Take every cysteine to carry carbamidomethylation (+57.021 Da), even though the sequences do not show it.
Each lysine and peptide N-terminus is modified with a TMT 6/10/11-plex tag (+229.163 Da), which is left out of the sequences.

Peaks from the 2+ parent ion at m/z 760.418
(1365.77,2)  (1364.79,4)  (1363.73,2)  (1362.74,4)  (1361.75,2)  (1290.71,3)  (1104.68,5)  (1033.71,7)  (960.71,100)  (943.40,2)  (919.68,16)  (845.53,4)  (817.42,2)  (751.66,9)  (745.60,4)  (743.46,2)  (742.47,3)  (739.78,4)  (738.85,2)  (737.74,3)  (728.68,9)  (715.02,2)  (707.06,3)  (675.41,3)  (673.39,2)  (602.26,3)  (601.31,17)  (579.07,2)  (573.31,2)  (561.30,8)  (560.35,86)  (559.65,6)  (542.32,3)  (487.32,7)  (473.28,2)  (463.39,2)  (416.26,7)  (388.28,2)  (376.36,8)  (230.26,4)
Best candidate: WANPFDPSK
Conf.: 99%
Molecular formula: C66[13C]8H108N14[15N]2O18; Monoisotopic mass: 1518.8237 Da; Bond coverage: 7 of 8; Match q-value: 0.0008; Precursor neutral mass: 1518.821 Da; Cleavage: one end was not made by the enzyme; Order not shown by the fragments: P4-F5
Peak identities:
(1365.77,2)(?)  (1364.79,4)(?)  (1363.73,2)(?)  (1362.74,4)(?)  (1361.75,2)(?)  (1290.71,3)(?)  (1104.68,5)(y8)  (1033.71,7)(y7)  (960.71,100)(b6)  (943.40,2)(?)  (919.68,16)(y6)  (845.53,4)(b5)  (817.42,2)(?)  (751.66,9)(precursor-H2O²⁺)  (745.60,4)(?)  (743.46,2)(?)  (742.47,3)(?)  (739.78,4)(?)  (738.85,2)(?)  (737.74,3)(?)  (728.68,9)(?)  (715.02,2)(?)  (707.06,3)(?)  (675.41,3)(y4)  (673.39,2)(?)  (602.26,3)(b3+i)  (601.31,17)(b3)  (579.07,2)(?)  (573.31,2)(a3)  (561.30,8)(y3+i)  (560.35,86)(y3)  (559.65,6)(?)  (542.32,3)(y3-H2O)  (487.32,7)(b2)  (473.28,2)(?)  (463.39,2)(y2)  (416.26,7)(b1)  (388.28,2)(a1)  (376.36,8)(y1)  (230.26,4)(?)

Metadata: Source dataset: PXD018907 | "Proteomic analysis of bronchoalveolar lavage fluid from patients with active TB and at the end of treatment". Source organism: Homo sapiens. Conditions of this sample: material: bronchoalveolar lavage fluid supernatant; mixed groups: active TB pretreatment and end of treatment in one TMT set; extract: albumin and IgG depleted, C18 StageTip fractionated peptides; fraction: fraction 7. The digestion used trypsin. The mass spectrometer used was Orbitrap Fusion Lumos, with CID as the fragmentation method. The fragment scans are low resolution (about ±0.5 m/z).